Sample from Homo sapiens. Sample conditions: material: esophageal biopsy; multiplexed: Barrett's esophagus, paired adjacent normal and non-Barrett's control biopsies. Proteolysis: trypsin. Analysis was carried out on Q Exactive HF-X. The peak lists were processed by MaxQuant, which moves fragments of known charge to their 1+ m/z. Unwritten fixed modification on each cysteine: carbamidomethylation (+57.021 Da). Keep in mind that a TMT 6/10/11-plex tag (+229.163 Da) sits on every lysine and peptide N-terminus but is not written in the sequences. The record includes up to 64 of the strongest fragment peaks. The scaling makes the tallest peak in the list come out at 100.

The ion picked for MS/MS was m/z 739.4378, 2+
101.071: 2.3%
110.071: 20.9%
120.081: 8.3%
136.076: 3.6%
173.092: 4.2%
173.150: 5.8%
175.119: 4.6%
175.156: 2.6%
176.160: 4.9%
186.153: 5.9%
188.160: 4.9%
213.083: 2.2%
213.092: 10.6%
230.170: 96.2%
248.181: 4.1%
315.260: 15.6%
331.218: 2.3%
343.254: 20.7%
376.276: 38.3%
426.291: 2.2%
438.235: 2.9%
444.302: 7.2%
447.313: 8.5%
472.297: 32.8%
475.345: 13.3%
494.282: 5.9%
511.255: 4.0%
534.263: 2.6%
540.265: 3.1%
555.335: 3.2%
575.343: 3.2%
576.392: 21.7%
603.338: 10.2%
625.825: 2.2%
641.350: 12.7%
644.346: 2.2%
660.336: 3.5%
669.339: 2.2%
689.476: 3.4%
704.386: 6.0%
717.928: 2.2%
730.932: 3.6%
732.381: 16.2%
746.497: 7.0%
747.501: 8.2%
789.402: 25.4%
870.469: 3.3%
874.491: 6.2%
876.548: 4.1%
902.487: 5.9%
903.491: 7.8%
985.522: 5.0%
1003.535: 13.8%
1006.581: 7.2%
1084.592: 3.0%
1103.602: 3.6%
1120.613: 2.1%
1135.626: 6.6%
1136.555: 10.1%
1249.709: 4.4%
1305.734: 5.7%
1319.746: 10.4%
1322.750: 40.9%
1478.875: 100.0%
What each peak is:
376.28: y1
475.35: y2
576.39: y3
689.48: y4
746.50: y5
1006.58: y7
1135.63: y8
343.25: b1
472.30: b2
603.34: b3
732.38: b4
789.40: b5
902.49: b6
1003.54: b7
985.52: b7-H2O
1084.59: b8-H2O
315.26: a1
444.30: a2
575.34: a3
704.39: a4
874.49: a6
730.93: precursor-NH3(2+)
230.17: tag ion
Hits:
* LEMEGITVK (99%)
Modified residues: only the fixed ones; Molecular formula: C60[13C]8H118N12[15N]2O19S; Backbone bonds with an ion: 8 of 8; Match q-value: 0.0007; Protein match: Probable ATP-dependent RNA helicase DDX46 (DDX46, Q7L014); Position in protein: 355-363